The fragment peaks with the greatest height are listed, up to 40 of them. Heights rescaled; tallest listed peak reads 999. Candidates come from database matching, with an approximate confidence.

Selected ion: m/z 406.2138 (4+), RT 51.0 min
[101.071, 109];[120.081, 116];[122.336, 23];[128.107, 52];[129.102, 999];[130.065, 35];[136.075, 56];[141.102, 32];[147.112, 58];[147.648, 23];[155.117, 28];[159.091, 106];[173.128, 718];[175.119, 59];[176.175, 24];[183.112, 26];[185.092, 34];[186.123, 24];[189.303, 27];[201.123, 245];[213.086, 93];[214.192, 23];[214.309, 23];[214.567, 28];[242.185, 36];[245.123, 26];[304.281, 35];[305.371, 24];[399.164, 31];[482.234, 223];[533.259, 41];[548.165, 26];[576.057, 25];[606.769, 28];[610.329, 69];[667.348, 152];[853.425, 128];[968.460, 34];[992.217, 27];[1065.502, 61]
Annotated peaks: 175.119 -> y1, 482.234 -> y4, 610.329 -> y5, 667.348 -> y6, 853.425 -> y7, 968.460 -> y8, 1065.502 -> y9, 533.259 -> y9(2+), 201.123 -> b2, 245.123 -> y2-NH3, 183.112 -> b2-H2O, 173.128 -> a2, 185.092 -> PD-CO internal, 186.123 -> GK internal, 213.086 -> PD internal, 214.192 -> LK-CO internal, 242.185 -> LK internal, 399.164 -> PDW internal, 136.075 -> imm Y, 159.091 -> imm W
Candidate: TVDLKPDWGKGYSR
Assignment confidence: 99%
Modified residues: none | Theoretical neutral mass: 1620.8260 Da | Bonds covered: 8 of 13 | Source protein: Stress-induced-phosphoprotein 1 (STIP1, P31948) | Residues the ladder does not order: T1-V2, D3-K5, G11-S13

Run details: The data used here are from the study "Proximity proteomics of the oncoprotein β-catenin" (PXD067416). The sample material stems from Homo sapiens. Sample details: strain: HEK293T; material: cells, streptavidin pull-down of biotinylated proteins; treatment: biotin; dose: 500 µM biotin; time: 3 h biotin labelling; medium: DMEM with 10% fetal bovine serum. Proteolytic enzyme: trypsin. Spectra were acquired by HCD fragmentation; the instrument was LTQ Orbitrap Velos.